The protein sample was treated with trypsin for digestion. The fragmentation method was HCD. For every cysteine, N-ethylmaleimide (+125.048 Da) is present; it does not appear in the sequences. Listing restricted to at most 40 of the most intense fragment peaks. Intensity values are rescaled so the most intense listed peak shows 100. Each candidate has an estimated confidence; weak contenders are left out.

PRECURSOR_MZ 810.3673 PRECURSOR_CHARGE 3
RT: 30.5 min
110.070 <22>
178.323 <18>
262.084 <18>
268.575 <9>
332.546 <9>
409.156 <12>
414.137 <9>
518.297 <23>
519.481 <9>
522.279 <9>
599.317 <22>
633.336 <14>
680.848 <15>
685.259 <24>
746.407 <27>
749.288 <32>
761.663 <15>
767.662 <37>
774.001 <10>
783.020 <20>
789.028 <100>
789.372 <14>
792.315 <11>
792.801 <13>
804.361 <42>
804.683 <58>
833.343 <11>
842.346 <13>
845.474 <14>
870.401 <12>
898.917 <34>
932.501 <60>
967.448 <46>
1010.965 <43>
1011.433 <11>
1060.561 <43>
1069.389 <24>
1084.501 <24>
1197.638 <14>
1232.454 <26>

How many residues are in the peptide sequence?
Its length is 20 residues.

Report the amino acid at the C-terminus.
K = lysine.

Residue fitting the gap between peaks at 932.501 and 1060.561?
The residue matching the gap of 128.060 is glutamine (Q), residue mass 128.059.

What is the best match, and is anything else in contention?
M(ox)NFSHGSYEYHQSVIDNTRK [firm]

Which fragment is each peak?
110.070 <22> immonium H
178.323 <18> ?
262.084 <18> b2
268.575 <9> ?
332.546 <9> ?
409.156 <12> b3
414.137 <9> ?
518.297 <23> y4
519.481 <9> ?
522.279 <9> y9-17^2+
599.317 <22> y10^2+
633.336 <14> ?
680.848 <15> y11^2+
685.259 <24> b11^2+
746.407 <27> y6
749.288 <32> b12^2+
761.663 <15> ?
767.662 <37> ?
774.001 <10> ?
783.020 <20> ?
789.028 <100> precursor-64^3+
789.372 <14> ?
792.315 <11> ?
792.801 <13> b13^2+
804.361 <42> precursor-18^3+
804.683 <58> precursor-17^3+
833.343 <11> b14-18^2+
842.346 <13> b14^2+
845.474 <14> y7
870.401 <12> y14^2+
898.917 <34> y15^2+
932.501 <60> y8
967.448 <46> y16^2+
1010.965 <43> y17^2+
1011.433 <11> ?
1060.561 <43> y9
1069.389 <24> b9
1084.501 <24> y18^2+
1197.638 <14> ?
1232.454 <26> b10

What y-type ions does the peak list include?
y4, y6, y7, y8, y9, y10, y11, y14, y15, y16, y17 and y18.

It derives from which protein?
Pyruvate kinase (Rt10032_c21g6476, A0A511KQ11, Rhodotorula toruloides), residues 105 to 124; the same sequence is also encoded elsewhere (other genes: 2).